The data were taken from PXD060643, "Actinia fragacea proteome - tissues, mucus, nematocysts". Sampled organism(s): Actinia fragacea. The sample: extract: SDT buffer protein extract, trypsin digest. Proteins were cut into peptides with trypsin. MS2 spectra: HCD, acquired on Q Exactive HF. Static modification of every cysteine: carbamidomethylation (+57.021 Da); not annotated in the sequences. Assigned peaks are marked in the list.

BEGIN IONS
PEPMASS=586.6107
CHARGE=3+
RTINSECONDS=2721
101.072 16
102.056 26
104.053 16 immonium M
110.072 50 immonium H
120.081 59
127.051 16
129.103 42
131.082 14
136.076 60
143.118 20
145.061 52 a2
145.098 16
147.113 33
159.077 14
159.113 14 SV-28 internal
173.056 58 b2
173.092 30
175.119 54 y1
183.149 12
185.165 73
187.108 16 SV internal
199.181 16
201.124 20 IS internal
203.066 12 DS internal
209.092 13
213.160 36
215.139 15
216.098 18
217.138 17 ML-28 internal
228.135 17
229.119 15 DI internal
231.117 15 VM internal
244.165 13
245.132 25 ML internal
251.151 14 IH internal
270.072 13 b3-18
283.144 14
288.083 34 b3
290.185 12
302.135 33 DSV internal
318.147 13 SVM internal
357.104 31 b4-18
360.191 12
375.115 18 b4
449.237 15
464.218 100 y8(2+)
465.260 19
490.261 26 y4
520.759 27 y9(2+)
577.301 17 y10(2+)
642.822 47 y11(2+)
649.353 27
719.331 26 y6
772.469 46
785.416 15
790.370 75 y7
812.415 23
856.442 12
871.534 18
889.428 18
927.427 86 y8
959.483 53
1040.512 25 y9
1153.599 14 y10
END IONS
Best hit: DGDSVMLIHANDISDR 99%
Modified residues: none | Chemical formula: C71H116N22O28S | Calculated monoisotopic mass: 1756.8050 Da | Share of listed intensity explained: 53% | Bond coverage: 11 of 15 | Precursor neutral mass: 1756.810 Da | Stretches of unproven order: D1-G2, N11-D12, I13-D15